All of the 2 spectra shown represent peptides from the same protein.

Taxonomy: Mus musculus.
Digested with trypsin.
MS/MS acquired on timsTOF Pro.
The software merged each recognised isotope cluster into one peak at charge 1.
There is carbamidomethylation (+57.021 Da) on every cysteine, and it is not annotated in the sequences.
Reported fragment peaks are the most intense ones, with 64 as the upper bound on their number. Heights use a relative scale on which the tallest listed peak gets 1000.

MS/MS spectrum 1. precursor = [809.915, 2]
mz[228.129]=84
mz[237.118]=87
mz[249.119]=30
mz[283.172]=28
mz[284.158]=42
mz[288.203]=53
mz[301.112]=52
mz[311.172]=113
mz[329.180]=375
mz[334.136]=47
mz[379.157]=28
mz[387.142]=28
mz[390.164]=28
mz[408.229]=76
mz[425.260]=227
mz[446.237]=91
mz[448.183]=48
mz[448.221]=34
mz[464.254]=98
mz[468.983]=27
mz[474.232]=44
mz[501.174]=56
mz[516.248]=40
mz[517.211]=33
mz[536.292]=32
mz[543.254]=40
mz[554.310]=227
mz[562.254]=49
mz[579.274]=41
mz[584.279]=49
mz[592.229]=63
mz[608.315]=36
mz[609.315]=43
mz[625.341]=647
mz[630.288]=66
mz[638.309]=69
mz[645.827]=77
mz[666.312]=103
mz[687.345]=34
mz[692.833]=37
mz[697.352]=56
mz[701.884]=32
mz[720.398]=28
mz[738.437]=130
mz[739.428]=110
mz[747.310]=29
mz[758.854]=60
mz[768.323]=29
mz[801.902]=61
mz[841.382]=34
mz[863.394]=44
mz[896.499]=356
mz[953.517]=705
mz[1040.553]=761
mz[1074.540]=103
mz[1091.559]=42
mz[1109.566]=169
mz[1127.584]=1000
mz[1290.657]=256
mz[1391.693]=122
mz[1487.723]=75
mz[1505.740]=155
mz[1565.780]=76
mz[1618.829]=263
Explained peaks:
ion	m/z
y(2) +LR	288.203
y(3) +H	425.260
y(4) +E	554.310
y(5) +A	625.341
y(6) +I	738.437
y(8) +SA	896.499
y(9) +G	953.517
y(10) +S	1040.553
y(11) +S	1127.584
y(12) +Y	1290.657
y(12)++	645.827
y(13) +T	1391.693
y(14) +N	1505.740
b(3) +LNT	329.180
b(5) +YS	579.274
b(6) +S	666.312
y(3)-NH3	408.229
y(4)-H2O	536.292
y(5)-NH3	608.315
y(11)-H2O	1109.566
y(13)-H2O++	687.345
y(14)-H2O	1487.723
b(3)-H2O	311.172
b(4)-H2O	474.232
b(5)-NH3	562.254
b(9)-H2O	863.394
p	1618.829
Rank 1: LNTYSSGSAIAEHLR - confident

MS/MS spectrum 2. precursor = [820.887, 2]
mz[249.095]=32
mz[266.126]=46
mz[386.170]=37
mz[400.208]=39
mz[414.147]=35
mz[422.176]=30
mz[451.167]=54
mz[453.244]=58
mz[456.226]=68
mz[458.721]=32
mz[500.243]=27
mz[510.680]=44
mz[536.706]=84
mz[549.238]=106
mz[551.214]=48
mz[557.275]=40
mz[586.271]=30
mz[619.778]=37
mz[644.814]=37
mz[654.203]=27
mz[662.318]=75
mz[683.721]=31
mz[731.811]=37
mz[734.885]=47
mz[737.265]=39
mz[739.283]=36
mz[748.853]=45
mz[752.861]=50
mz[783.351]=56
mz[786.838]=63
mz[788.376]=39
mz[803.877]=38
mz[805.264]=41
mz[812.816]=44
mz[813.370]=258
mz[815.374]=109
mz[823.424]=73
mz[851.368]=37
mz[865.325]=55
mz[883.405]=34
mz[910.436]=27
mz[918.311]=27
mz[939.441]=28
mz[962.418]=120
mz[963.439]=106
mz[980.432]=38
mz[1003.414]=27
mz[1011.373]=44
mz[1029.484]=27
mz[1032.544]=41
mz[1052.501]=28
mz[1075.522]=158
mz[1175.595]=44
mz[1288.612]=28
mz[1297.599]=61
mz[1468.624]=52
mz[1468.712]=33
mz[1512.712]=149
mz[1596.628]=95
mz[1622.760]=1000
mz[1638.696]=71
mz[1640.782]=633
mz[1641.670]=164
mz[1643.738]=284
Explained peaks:
ion	m/z
y(4)	456.226
y(7) +TEE	815.374
y(8) +F	962.418
y(9) +L	1075.522
y(11) +NV	1288.612
y(11)++	644.814
y(13) +HS	1512.712
b(2) +QH	266.126
b(2)-NH3	249.095
b(5)-NH3	549.238
b(6)-NH3	662.318
b(8)-NH3	910.436
Rank 1: QHSNVLFTEEHGSR - confident

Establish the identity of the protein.
Collagen alpha-5(VI) chain (Col6a5, A6H584).